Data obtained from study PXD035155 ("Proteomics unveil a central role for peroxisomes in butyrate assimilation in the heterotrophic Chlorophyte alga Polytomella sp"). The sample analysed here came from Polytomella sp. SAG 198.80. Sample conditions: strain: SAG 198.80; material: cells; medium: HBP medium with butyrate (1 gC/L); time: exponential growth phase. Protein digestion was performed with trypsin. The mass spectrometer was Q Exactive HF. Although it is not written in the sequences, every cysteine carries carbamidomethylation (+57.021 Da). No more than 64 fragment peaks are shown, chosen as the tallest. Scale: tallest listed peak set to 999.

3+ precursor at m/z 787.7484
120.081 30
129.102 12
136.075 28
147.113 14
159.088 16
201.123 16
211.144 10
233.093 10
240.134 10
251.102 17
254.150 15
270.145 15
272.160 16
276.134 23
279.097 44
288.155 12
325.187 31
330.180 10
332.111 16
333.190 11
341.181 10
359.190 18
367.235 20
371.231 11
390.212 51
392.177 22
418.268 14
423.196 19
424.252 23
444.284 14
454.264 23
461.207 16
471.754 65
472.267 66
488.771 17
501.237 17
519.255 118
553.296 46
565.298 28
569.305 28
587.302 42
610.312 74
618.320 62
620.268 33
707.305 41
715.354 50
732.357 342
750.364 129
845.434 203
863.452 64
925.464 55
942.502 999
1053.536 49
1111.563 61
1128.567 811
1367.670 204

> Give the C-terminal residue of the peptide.
K, that is, lysine.

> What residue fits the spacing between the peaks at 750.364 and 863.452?
Observed 113.088, residue mass 113.084, matched to leucine or isoleucine (L/I).

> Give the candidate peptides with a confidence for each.
1) YDLSSLAILGTVGEPINVEGWK, 99%

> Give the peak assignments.
129.10 (y1-18) | 136.08 (imm(Y)) | 147.11 (y1) | 201.12 (internal-LS) | 211.14 (internal-PI) | 251.10 (a2) | 254.15 (internal-SLA-18) | 270.15 (internal-LSS-18) | 272.16 (internal-SLA) | 279.10 (b2) | 288.16 (internal-LSS) | 325.19 (internal-PIN) | 333.19 (y2) | 359.19 (internal-SSLA) | 390.21 (y3) | 392.18 (b3) | 424.25 (internal-PINV) | 461.21 (b4-18) | 471.75 (y8^2) | 519.26 (y4) | 553.30 (internal-PINVE) | 618.32 (y5) | 732.36 (y6) | 750.36 (b7) | 845.43 (b8-18) | 863.45 (b8) | 925.46 (y8-17) | 942.50 (y8) | 1053.54 (y9-18) | 1128.57 (y10)

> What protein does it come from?
Acetyl-coenzyme A synthetase (PPAR00522_LOCUS11893, A0A6U0VSC6, Polytomella parva), residues 395 to 416.

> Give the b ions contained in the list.
b2, b3, b7 and b8.

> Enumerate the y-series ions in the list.
y1, y2, y3, y4, y5, y6, y8 and y10.